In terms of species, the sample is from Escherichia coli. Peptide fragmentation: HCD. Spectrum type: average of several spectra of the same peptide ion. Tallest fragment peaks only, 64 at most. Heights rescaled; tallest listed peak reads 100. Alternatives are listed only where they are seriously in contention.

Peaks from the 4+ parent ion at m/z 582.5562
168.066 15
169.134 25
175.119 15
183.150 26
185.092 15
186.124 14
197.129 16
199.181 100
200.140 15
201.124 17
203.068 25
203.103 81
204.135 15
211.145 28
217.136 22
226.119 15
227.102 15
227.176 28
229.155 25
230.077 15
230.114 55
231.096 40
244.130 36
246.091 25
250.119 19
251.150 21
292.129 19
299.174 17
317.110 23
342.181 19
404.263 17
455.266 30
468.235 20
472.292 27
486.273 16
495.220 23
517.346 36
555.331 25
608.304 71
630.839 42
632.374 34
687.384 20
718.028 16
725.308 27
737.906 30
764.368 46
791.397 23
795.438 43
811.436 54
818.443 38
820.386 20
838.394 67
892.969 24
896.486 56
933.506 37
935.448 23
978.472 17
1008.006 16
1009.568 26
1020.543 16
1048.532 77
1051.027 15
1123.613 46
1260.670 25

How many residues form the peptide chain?
Peptide length = 19 residues.

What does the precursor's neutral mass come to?
By the relation M = (m/z − 1.00728) × 4, M is 2326.196 Da.

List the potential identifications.
* ILSDNYFTLHNITYDLTRK (confidence 0.99)

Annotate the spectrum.
y3 (404.263), y4 (517.346), y5 (632.374), y6 (795.438), y7 (896.486), y8 (1009.568), y9 (1123.613), y10 (1260.670), y10(2+) (630.839), y11(2+) (687.384), y12(2+) (737.906), y13(2+) (811.436), y14(2+) (892.969), y17(2+) (1051.027), b2 (227.176), a2 (199.181), int(SDN) (317.110), int(DLTR) (486.273)

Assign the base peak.
The peak at m/z 199.181 is the ion a2, which here means the first 2 residues (IL), charge 1+, minus CO.

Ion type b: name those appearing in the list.
b2.

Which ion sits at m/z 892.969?
m/z 892.969 corresponds to y14(2+), i.e. the last 14 residues (YFTLHNITYDLTRK), charge 2+.